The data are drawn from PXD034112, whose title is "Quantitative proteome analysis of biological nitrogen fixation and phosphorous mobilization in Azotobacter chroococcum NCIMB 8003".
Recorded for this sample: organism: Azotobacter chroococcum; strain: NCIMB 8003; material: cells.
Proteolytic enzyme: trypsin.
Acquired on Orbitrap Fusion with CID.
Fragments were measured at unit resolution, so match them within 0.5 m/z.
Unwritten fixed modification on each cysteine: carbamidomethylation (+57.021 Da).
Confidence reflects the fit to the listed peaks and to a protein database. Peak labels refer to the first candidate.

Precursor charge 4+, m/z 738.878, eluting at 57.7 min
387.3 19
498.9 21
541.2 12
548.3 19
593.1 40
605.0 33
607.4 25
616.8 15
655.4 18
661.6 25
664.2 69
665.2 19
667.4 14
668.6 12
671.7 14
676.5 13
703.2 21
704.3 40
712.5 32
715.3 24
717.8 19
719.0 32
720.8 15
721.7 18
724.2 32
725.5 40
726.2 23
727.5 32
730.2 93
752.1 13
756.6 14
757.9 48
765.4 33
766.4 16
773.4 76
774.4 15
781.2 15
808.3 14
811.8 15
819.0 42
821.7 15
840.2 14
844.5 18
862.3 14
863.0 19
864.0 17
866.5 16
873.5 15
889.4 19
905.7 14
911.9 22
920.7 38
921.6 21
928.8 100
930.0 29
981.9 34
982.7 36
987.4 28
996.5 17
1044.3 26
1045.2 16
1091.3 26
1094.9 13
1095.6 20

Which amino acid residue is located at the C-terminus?
K, lysine.

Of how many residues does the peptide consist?
A total of 28 residues.

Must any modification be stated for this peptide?
The answer is no.

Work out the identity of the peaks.
ion	m/z
y6	607.4
y7	664.2
y8	765.4
y9	866.5
b5	541.2
b9	996.5
b9^2+	498.9
b10	1095.6
b10^2+	548.3
b11^2+	605.0
b12^2+	661.6
b16^2+	862.3
b17^2+	905.7
b18^2+	987.4
b19^2+	1044.3
b20^2+	1094.9
b20^3+	730.2
y7 isotope	665.2
y8 isotope	766.4

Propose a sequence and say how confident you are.
RGVVEPGDWVILTKGDSYNTTGGTNGMK (high, 99%)

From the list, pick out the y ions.
y6, y7, y8 and y9.

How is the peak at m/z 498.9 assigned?
The peak at m/z 498.9 is the ion b9^2+, which here means the first 9 residues (RGVVEPGDW), charge 2+.

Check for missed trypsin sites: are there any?
2 skipped, after R1 and K14.